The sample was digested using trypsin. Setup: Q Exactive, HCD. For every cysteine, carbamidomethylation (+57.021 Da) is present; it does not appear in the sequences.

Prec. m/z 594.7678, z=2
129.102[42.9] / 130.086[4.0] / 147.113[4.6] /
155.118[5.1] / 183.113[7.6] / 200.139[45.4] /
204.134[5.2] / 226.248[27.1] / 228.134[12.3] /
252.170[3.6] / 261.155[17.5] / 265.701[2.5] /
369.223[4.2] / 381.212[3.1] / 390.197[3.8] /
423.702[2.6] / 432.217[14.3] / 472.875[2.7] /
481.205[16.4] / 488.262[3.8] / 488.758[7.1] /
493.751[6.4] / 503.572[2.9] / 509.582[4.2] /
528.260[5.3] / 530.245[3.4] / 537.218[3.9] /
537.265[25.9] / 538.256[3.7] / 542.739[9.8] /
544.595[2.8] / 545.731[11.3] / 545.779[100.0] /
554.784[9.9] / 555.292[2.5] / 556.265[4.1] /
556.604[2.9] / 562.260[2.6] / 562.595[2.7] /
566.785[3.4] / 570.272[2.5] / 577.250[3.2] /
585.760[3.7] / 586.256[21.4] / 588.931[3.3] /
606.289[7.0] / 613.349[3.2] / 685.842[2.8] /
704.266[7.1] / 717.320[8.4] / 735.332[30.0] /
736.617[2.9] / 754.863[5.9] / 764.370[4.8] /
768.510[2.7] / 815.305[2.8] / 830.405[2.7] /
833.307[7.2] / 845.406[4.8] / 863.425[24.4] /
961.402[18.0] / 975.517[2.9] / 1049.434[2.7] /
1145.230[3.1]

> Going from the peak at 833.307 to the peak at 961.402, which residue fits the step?
The step is 128.095; lysine (K) has residue mass 128.095 and matches it.

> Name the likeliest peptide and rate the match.
- NLKES[+79.9663]FEGGK, probability 0.99

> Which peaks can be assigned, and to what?
129.102 [y1-H2O+], 130.086 [y1-NH3+], 147.113 [y1+], 200.139 [a2+], 204.134 [y2+], 228.134 [b2+], 261.155 [y3+], 390.197 [y4+], 432.217 [y8-H3PO4++], 481.205 [y8++], 488.758 [y9-H3PO4++], 537.265 [y5+], 545.779 [parent-H3PO4++], 585.760 [parent-H2O++], 586.256 [parent-NH3++], 606.289 [y6-H3PO4+], 704.266 [y6+], 735.332 [y7-H3PO4+], 830.405 [b7-H3PO4+], 833.307 [y7+], 863.425 [y8-H3PO4+], 961.402 [y8+]

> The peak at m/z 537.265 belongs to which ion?
For m/z 537.265, the assignment is y5+: the last 5 residues (FEGGK), charge 1+.